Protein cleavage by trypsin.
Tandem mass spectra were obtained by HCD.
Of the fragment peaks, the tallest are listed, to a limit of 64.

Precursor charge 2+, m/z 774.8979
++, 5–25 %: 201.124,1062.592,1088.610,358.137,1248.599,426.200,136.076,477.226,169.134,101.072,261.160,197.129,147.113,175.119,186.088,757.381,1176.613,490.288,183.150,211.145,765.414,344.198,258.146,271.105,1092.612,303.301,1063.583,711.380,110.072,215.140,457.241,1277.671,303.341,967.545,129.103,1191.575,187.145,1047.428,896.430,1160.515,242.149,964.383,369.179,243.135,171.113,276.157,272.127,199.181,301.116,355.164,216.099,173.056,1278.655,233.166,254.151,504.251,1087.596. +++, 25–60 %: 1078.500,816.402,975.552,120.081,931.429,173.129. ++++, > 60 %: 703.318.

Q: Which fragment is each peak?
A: 147.113: y1+ +K | 276.157: y2+ +E | 490.288: y4+ +TI | 765.414: y6+ +FQ | 975.552: y8+ +PL | 1062.592: y9+ +S | 1176.613: y10+ +N | 1277.671: y11+ +T | 173.056: b2+ +N[+0.9840]G | 272.127: b3+ +V | 129.103: y1-H2O+ | 258.146: y2-H2O+ | 355.164: b4-H2O+ | 101.072: Q immonium | 120.081: F immonium

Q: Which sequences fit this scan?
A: N[+0.9840]GVTNSPLFQTIEK (98%)